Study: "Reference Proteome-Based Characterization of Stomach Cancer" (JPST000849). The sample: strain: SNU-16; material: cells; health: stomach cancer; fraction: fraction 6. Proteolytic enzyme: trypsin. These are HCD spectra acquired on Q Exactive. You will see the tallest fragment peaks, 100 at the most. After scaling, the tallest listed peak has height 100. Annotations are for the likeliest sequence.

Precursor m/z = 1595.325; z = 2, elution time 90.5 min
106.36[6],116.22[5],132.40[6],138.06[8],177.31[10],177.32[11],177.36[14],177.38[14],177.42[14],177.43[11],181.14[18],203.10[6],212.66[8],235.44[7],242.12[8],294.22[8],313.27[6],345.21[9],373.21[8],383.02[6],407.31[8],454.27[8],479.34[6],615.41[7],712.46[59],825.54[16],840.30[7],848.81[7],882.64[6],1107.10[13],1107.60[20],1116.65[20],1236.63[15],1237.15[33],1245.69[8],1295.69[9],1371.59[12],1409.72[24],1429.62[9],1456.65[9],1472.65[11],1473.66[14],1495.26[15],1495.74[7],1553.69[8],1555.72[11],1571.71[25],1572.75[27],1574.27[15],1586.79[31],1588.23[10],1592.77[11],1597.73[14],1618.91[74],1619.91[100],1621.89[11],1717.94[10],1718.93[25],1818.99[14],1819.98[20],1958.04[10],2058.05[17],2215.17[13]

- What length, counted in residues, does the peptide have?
  Residue count: 30.

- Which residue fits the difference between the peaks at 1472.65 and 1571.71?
  A difference of 99.06 is observed; it matches valine (V), residue mass 99.07.

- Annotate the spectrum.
  1619.91 y14 iso1, 1618.91 y14, 712.46 y6, 1586.79 parent-17^2, 1571.71 b16, 1116.65 y10, 1107.60 y20^2 iso1, 1819.98 y16 iso1, 181.14 y1, 825.54 y7, 1236.63 y23^2, 1473.66 b15 iso1, 1818.99 y16, 1107.10 y20^2, 1472.65 b15, 1717.94 y15, 345.21 a4, 242.12 b3-18, 294.22 y2, 373.21 b4, 1245.69 y11, 454.27 b5-18, 407.31 y3, 615.41 y5, 203.10 b2

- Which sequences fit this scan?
  TTGIVMDSGDGVTHTVPIYEGYALPHAILR(+6) (near certain, 99%)

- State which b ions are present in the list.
  b2, b4, b15 and b16.

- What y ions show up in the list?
  y1, y2, y3, y5, y6, y7, y10, y11, y14, y15, y16, y20 and y23.

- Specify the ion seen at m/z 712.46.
  The ion y6 gives the peak at m/z 712.46; it corresponds to the last 6 residues (PHAILR), charge 1+.